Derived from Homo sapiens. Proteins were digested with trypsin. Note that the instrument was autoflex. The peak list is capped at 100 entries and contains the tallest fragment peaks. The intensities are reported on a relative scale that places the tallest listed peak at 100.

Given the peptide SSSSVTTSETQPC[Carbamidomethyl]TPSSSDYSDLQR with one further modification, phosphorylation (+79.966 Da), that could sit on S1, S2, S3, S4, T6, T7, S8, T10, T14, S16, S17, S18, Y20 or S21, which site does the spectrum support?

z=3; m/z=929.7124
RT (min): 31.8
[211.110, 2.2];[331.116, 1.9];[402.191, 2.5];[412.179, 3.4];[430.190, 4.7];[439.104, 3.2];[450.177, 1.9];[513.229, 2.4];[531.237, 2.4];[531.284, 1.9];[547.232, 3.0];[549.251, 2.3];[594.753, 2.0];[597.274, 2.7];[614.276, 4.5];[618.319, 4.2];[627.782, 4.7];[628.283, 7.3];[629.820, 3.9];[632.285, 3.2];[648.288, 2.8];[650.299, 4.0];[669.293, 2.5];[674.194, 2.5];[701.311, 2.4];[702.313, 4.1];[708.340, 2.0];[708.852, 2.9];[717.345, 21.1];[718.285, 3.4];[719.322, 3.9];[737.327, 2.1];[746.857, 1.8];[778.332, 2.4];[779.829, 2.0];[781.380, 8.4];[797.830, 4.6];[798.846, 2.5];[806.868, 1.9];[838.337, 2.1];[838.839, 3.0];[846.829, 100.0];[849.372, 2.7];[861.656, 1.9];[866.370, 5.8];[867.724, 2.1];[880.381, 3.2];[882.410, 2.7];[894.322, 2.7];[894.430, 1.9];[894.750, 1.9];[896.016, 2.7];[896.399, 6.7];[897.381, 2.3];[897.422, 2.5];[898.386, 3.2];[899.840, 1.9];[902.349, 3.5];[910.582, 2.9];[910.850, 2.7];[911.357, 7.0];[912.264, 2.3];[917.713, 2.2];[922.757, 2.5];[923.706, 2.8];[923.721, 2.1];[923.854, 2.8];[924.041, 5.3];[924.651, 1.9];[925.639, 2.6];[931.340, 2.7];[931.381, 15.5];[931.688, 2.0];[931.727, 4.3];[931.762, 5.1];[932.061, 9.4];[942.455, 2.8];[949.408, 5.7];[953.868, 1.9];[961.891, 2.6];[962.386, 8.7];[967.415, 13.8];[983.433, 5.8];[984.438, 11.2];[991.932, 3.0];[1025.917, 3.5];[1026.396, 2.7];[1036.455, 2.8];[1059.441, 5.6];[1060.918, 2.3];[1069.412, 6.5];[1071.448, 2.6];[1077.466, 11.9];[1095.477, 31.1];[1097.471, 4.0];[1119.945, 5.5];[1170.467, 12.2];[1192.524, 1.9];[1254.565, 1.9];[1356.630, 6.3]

The site is T14, that is, SSSSVTTSETQPC[Carbamidomethyl]T[Phospho]PSSSDYSDLQR. For y11^2+ at 627.782 and y11 at 1254.565, T14 gives a match and placement on S16 gives none. ion(s): y11^2+ at 627.782 and y11 at 1254.565 | fits: T14 | does not fit: S17. Localization to T14 is in line with y14^2+ at 846.829, b10 at 967.415 and b11 at 1095.477; localization to T10 is not.

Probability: 95%
Fragment matches:
ion	m/z
b5-H2O	430.190
internal PC[Carbamidomethyl]T[Phospho]	439.104
b6-H2O	531.237
y4	531.284
b6	549.251
y5	618.319
y11^2+	627.782
b7-H2O	632.285
b7	650.299
y12-H3PO4^2+	669.293
y12^2+	718.285
b8-H2O	719.322
b8	737.327
y6	781.380
y14-H3PO4^2+	797.830
y14^2+	846.829
b9	866.370
y7	896.399
y15-NH3^2+	902.349
y15^2+	910.850
prec-H2O^3+	923.706
prec-NH3^3+	924.041
b10-H2O	949.408
b10	967.415
y8	983.433
y17^2+	1025.917
y18-NH3^2+	1060.918
y18^2+	1069.412
b11-H2O	1077.466
b11	1095.477
y19^2+	1119.945
y20^2+	1170.467
b12	1192.524
y11	1254.565